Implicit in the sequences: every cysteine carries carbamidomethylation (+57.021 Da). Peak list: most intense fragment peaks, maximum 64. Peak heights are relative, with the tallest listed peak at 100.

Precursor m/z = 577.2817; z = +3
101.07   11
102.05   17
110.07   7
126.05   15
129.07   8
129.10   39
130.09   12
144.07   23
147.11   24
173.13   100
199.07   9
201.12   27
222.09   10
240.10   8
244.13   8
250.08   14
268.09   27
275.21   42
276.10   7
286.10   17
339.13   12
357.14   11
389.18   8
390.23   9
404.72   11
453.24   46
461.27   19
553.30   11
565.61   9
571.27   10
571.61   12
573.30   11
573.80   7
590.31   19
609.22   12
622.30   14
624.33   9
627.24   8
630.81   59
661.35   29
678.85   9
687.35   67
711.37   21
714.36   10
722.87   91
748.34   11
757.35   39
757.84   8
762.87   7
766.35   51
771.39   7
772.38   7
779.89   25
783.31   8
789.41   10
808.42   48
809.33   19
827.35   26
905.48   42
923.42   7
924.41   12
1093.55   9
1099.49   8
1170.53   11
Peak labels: 101.07 [imm. Q], 102.05 [imm. E], 129.10 [y1-H2O], 130.09 [y1-NH3], 144.07 [a1], 147.11 [y1], 244.13 [int(DK)], 268.09 [b2-H2O], 275.21 [y2], 286.10 [b2], 339.13 [b3-H2O], 357.14 [b3], 390.23 [y3], 461.27 [y4], 571.27 [prec-H2O+++], 571.61 [prec-NH3+++], 573.30 [y10++], 590.31 [y5], 622.30 [y11-NH3++], 630.81 [y11++], 661.35 [y6], 678.85 [y12-NH3++], 687.35 [y12++], 714.36 [y13-NH3++], 722.87 [y13++], 772.38 [y7-NH3], 779.89 [y14++], 789.41 [y7], 923.42 [b8-H2O], 924.41 [b8-NH3]
Candidate: (+42.01)-ENAIDRAEQAEADKK (prob. 50%) / (+42.01)-ENALDRAEQAEADKK (prob. 50%)
Mass alone cannot separate the I and L versions.
Neutral mass: 1728.823 Da
Probable co-eluting peptide: SLEGDHSTPPSAYGSVK [z=3] - 201.12 [b2], 553.30 [y5], 624.33 [y6], 711.37 [y7], 808.42 [y8], 827.35 [b8], 1093.55 [y11]

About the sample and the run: The analysed material came from Homo sapiens. The enzyme used for digestion was trypsin. The spectra were recorded with HCD fragmentation.